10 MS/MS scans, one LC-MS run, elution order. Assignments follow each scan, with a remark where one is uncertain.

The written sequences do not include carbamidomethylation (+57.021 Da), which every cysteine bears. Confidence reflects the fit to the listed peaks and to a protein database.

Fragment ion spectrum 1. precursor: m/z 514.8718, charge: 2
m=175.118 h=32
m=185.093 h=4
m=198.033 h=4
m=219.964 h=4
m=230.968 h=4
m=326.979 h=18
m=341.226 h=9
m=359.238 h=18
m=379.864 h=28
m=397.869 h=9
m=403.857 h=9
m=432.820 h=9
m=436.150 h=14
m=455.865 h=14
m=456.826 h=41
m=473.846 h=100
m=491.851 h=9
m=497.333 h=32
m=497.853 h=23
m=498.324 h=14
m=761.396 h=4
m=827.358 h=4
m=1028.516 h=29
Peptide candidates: unidentified

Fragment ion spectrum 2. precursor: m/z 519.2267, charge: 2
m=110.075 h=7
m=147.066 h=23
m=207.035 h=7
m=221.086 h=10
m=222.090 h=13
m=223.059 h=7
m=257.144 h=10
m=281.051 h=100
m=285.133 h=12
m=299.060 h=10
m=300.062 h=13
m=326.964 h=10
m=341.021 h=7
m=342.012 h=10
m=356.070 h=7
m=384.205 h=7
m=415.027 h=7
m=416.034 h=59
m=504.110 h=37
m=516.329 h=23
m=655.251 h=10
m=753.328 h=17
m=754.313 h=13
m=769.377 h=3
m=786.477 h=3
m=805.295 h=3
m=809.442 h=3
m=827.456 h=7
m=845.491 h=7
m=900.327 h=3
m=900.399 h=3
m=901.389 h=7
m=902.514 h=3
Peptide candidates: no reliable match

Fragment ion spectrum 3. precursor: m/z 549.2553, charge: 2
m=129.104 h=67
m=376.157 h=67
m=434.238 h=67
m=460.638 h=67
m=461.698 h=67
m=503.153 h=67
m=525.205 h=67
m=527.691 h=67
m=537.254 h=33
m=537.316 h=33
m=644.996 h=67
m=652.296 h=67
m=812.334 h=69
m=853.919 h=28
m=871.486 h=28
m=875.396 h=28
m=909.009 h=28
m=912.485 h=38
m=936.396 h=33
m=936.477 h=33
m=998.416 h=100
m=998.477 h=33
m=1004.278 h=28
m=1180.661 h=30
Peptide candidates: {"VSVCENSFR": "65%"}
Peaks accounted for: y5 (652.296) | y6 (812.334) | y8 (998.416)

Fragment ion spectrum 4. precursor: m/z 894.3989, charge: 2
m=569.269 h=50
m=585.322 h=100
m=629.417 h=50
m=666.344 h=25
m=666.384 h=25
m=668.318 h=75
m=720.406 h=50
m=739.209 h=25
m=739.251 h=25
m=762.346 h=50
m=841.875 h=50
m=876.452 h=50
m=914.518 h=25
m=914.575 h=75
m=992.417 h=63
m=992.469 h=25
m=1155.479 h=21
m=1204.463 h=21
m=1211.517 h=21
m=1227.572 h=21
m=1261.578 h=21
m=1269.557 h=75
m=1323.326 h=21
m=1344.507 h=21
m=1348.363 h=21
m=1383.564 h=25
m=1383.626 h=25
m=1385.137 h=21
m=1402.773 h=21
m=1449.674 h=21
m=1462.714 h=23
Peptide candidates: {"GAYINNYTESNDAAER": "85%"}
Modifications: none
Peaks accounted for: y9 (992.417) | y10 (1155.479) | y12 (1383.564)

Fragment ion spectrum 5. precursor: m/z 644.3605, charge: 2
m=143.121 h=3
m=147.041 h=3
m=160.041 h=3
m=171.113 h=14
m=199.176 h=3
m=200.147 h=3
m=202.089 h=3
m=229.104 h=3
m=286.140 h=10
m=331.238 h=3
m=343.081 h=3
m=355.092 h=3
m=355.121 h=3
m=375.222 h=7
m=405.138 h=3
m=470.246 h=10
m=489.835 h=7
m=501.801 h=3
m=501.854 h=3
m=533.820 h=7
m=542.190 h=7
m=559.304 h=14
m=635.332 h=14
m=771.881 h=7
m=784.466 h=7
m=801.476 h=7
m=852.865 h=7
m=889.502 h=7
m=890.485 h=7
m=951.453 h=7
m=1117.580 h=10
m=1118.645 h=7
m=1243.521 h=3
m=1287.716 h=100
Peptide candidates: {"AVDLASKVELDK": "80%"}
Peaks accounted for: a2 (143.121) | b2 (171.113) | b3 (286.140) | y3 (375.222) | y9++ (501.801) | y10++ (559.304) | b8 (784.466) | y8 (889.502) | p (1287.716)

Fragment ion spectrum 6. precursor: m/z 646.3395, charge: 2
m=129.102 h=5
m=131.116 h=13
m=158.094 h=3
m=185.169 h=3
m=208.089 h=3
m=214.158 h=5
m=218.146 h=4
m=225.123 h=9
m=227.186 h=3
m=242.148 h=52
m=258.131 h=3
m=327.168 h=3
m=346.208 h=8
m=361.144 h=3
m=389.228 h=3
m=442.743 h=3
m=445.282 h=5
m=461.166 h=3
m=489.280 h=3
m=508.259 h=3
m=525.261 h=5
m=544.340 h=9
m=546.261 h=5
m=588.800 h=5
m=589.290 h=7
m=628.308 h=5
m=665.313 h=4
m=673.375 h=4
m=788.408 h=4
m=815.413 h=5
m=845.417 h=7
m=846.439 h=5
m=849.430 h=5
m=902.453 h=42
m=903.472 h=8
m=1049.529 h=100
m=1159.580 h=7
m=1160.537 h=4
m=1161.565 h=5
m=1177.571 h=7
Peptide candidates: {"IQFGGDEVVQAK picked at isotope +1": "90%"}
Modifications: none
Peaks accounted for: y1-H2O (129.102) | a2 (214.158) | y2 (218.146) | b2-NH3 (225.123) | b2 (242.148) | y3 (346.208) | y4 (445.282) | y10++ (525.261) | y5 (544.340) | y11++ (589.290) | y6 (673.375) | y7 (788.408) | y8 (845.417) | y9 (902.453) | y10 (1049.529) | y11-H2O (1159.580) | y11-NH3 (1160.537) | y11 (1177.571)

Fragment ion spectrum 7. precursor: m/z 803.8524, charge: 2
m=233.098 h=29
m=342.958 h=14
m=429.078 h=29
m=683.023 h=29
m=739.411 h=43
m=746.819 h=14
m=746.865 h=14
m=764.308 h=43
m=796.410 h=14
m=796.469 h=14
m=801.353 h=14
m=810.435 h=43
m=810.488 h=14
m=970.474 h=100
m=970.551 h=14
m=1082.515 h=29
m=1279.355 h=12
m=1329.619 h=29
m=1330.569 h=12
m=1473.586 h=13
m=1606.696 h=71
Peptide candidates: {"YNCAQCATSFSLGK": "85%"}
Modifications: only the fixed ones
Peaks accounted for: y7 (739.411) | y8 (810.435) | y9 (970.474) | y12 (1329.619) | p (1606.696)

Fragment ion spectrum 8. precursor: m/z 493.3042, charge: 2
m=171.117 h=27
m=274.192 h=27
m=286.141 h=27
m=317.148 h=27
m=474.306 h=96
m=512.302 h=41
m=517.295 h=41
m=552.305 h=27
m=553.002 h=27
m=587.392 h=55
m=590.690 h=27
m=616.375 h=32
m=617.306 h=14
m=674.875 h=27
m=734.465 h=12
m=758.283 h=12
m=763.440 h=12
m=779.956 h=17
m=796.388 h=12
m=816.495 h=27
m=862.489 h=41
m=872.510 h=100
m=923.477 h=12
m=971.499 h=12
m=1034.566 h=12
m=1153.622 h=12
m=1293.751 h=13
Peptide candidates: {"IGDILSLVR": "85%"}
Modifications: none
Peaks accounted for: y2 (274.192) | b3 (286.141) | y4 (474.306) | b5 (512.302) | y5 (587.392) | y8 (872.510)

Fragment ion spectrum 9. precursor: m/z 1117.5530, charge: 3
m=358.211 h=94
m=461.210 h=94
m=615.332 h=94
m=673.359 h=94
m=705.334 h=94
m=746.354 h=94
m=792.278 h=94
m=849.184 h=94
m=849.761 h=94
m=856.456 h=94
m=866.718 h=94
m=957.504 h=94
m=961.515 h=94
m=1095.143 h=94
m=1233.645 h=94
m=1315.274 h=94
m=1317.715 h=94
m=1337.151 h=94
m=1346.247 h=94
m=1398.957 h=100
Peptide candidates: no reliable match

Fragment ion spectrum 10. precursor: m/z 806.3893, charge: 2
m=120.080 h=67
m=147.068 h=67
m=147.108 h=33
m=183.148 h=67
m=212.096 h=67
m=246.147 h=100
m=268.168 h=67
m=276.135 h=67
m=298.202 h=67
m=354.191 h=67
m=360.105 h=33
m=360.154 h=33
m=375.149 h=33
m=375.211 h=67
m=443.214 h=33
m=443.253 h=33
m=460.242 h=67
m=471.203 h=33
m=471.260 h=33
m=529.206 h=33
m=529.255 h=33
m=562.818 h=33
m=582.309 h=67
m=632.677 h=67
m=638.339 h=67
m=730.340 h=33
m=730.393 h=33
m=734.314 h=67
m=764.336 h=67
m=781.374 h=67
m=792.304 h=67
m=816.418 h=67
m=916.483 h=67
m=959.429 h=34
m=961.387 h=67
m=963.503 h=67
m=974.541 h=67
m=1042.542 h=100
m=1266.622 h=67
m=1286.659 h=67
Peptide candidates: {"FQMINFEDDLINL": "65%"}
Peaks accounted for: immonium F (120.080) | y2 (246.147) | b2 (276.135) | b6-NH3 (764.336) | b6 (781.374)

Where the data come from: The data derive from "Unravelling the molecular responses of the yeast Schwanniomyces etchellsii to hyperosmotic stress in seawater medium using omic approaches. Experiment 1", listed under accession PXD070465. Digestion: trypsin. Acquired on TripleTOF 6600+.